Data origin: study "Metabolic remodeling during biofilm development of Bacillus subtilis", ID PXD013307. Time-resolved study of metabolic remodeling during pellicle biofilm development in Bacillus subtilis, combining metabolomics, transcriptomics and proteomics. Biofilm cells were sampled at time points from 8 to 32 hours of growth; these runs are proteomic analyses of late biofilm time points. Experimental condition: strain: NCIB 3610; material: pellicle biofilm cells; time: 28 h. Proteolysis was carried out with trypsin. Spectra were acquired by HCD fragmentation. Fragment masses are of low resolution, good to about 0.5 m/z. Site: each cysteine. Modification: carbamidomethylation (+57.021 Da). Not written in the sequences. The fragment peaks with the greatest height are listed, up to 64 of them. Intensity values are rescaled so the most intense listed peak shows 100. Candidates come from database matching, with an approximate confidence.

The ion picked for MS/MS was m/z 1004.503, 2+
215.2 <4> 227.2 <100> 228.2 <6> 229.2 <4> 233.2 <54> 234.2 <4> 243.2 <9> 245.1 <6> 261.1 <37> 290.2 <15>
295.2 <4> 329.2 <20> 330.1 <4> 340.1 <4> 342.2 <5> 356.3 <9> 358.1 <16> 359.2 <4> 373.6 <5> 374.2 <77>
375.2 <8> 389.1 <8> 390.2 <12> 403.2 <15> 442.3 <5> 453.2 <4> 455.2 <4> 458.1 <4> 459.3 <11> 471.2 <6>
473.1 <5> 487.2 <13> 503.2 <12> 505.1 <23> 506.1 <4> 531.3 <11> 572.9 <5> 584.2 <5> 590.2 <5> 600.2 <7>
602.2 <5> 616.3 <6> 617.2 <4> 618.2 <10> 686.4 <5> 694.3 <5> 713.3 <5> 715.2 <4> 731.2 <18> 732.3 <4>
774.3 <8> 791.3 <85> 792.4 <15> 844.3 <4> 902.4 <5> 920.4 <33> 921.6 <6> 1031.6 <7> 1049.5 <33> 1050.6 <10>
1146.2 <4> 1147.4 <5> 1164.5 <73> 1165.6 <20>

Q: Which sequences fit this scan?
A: LLFIEDIDEEPYQIDR
Confidence in the match: 0.99
Next best: none close

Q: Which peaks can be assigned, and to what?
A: b2+ 227.2 | y2+ 290.2 | b3-H2O+ 356.3 | b3+ 374.2 | b3+ M+1 375.2 | y3+ 403.2 | a4+ 459.3 | b4+ 487.2 | y4+ 531.3 | b5+ 616.3 | y5+ 694.3 | b6-H2O+ 713.3 | b6+ 731.2 | b6+ M+1 732.3 | y6-NH3+ 774.3 | y6+ 791.3 | y6+ M+1 792.4 | y7-H2O+ 902.4 | y7+ 920.4 | y8-H2O+ 1031.6 | y8+ 1049.5 | y8+ M+1 1050.6 | y9-NH3+ 1147.4 | y9+ 1164.5 | y9+ M+1 1165.6

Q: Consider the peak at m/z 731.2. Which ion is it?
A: That's b6+ at m/z 731.2, in other words the first 6 residues (LLFIED), charge 1+.